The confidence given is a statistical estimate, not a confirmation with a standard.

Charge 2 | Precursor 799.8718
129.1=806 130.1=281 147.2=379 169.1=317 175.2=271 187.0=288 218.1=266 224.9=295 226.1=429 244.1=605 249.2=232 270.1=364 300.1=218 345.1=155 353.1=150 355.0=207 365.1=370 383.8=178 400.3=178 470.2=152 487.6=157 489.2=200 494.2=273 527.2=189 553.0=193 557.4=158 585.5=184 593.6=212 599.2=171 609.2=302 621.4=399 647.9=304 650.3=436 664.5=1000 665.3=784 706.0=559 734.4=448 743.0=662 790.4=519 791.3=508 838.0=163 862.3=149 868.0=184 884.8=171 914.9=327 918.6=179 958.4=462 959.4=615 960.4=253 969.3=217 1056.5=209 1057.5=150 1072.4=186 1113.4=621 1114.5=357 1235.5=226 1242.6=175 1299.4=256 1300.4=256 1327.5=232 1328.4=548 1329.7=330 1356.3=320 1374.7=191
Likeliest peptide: LGEGEGSMTKDEFAK
Estimated confidence: 99%
Elemental formula: C67H107N17O26S | Precursor mass error: -0.2 ppm | Explained intensity: 30% | Bonds covered: 11 of 14 | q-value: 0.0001 | Measured neutral mass: 1597.729 Da | Order not fixed by the main ion series: L1-E3, M8-T9
Peak assignments: 147.2 y1, 218.1 y2, 365.1 y3, 494.2 y4, 609.2 y5, 969.3 y8, 1056.5 y9, 1113.4 y10, 557.4 y10++, 1242.6 y11, 1299.4 y12, 650.3 y12++, 300.1 b3, 862.3 b9, 129.1 y1-H2O, 790.4 parent-H2O++, 1057.5 y9 13C, 1114.5 y10 13C, 1300.4 y12 13C

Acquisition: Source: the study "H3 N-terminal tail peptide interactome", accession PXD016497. organism=Xenopus laevis. The sample: material: egg extract; extract: biotinylated H3.3 N-terminal tail peptide pull-down, streptavidin beads. Proteolysis: trypsin. Acquisition details: instrument Orbitrap Fusion, fragmentation HCD. Expect fragment mass errors of up to 0.5 m/z.